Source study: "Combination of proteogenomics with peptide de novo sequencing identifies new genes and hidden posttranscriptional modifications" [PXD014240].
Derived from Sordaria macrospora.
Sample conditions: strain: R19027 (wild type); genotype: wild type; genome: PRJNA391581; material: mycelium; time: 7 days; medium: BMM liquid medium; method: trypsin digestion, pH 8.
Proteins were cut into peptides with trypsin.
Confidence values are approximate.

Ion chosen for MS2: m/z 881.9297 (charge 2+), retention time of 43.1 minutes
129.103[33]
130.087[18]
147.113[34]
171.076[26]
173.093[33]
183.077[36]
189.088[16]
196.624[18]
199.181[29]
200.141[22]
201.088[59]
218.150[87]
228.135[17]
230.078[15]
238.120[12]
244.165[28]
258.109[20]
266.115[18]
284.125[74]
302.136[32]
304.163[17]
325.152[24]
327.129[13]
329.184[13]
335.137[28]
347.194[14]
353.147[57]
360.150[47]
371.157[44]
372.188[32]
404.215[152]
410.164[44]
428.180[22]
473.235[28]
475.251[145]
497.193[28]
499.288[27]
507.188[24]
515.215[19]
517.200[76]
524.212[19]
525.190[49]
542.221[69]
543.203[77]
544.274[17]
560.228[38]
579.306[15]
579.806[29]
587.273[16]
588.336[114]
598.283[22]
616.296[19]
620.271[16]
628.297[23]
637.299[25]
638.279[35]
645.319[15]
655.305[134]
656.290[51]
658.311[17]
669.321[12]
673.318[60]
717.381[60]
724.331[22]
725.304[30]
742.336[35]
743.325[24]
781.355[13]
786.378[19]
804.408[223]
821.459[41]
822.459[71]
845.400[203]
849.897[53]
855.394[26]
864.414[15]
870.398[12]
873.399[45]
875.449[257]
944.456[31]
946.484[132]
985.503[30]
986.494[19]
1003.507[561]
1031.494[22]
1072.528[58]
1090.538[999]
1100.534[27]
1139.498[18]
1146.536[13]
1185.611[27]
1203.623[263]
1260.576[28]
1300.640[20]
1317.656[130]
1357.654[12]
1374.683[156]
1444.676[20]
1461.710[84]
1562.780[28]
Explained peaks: 147.113 [y1], 218.150 [y2], 347.194 [y3], 404.215 [y4], 475.251 [y5], 588.336 [y6], 717.381 [y7], 804.408 [y8], 875.449 [y9], 946.484 [y10], 1003.507 [y11], 1090.538 [y12], 1203.623 [y13], 1317.656 [y14], 1374.683 [y15], 1461.710 [y16], 1562.780 [y17], 201.088 [b2], 302.136 [b3], 560.228 [b6], 673.318 [b7], 129.103 [y1-H2O], 130.087 [y1-NH3], 200.141 [y2-H2O], 329.184 [y3-H2O], 985.503 [y11-H2O], 1072.528 [y12-H2O], 1185.611 [y13-H2O], 1300.640 [y14-NH3], 1357.654 [y15-NH3], 1444.676 [y16-NH3], 183.077 [b2-H2O], 284.125 [b3-H2O], 371.157 [b4-H2O], 428.180 [b5-H2O], 542.221 [b6-H2O], 543.203 [b6-NH3], 655.305 [b7-H2O], 656.290 [b7-NH3], 742.336 [b8-H2O], 743.325 [b8-NH3], 870.398 [b10-H2O], 173.093 [a2], 645.319 [a7], 171.076 [int TS-H2O], 189.088 [int TS], 228.135 [int NL], 258.109 [int AGE], 360.150 [int TSGN], 372.188 [int SGNL]
First choice: EATSGNLSGAASELAGEAK
Match confidence: 0.99
Not ruled out: nothing close
Explained intensity: 76%
Cleavages seen: 17 of 18
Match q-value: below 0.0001
Protein match: LEA domain protein (SMACR_05938, A0A8S8ZK75)
Position in protein: 138-156
Species: Sordaria macrospora
Precursor neutral mass: 1761.845 Da
Peptide ends: one end was not made by the enzyme
Residues whose order the peaks leave open: E1-A2